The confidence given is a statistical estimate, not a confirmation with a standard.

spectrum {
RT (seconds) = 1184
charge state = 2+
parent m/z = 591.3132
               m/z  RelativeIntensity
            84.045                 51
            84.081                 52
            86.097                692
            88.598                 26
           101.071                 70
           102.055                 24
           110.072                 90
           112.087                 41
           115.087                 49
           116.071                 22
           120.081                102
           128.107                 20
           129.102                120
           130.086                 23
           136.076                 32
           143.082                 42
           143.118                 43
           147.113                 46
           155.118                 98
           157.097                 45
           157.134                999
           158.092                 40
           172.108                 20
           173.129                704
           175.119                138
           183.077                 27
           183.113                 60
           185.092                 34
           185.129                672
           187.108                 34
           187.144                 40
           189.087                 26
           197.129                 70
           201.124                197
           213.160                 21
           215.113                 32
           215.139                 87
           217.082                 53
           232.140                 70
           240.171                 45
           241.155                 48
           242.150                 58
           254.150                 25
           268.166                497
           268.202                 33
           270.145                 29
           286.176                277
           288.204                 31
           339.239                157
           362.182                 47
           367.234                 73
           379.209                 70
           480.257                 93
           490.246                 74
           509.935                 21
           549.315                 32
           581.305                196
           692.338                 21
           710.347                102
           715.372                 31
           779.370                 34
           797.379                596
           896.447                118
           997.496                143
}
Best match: ALTVSETTFGR
Assignment confidence: 99%
Molecular formula: C51H84N14O18
Monoisotopic mass: 1180.6088 Da
Mass error: +2.6 ppm
Matched intensity: 82%
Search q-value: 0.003
Protein match: Large ribosomal subunit protein uL4 (rplD, A0A191W6J6)
Residues: 10-20
Taxon: Vibrio anguillarum
Observed mass: 1180.612 Da
Peptide ends: one end was not made by the enzyme
Order taken from the database: A1-L2
Peak assignments:
175.119 y1
232.140 y2
379.209 y3
480.257 y4
581.305 y5
710.347 y6
797.379 y7
896.447 y8
997.496 y9
185.129 b2
286.176 b3
158.092 y1-NH3
215.113 y2-NH3
362.182 y3-NH3
692.338 y6-H2O
779.370 y7-H2O
490.246 y9-H2O++
268.166 b3-H2O
367.234 b4-H2O
157.134 a2
173.129 internal TV-CO
183.113 internal TV-H2O
187.108 internal VS
187.144 internal LT-CO
189.087 internal SE-CO
197.129 internal LT-H2O
201.124 internal TV
215.139 internal LT
217.082 internal SE
84.045 immonium E-H2O
86.097 immonium L/I
102.055 immonium E
112.087 immonium R-NH3
120.081 immonium F

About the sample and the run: The sample under study is from Vibrio anguillarum. The study examines how the fish pathogen Vibrio anguillarum adapts its proteome to conditions mimicking vibriosis: growth phase, oxidative stress, iron limitation and exposure to salmon serum (complement). Cell pellets and secretomes were profiled by label-free proteomics. Proteolysis was carried out with trypsin. Instrument: Q Exactive, HCD.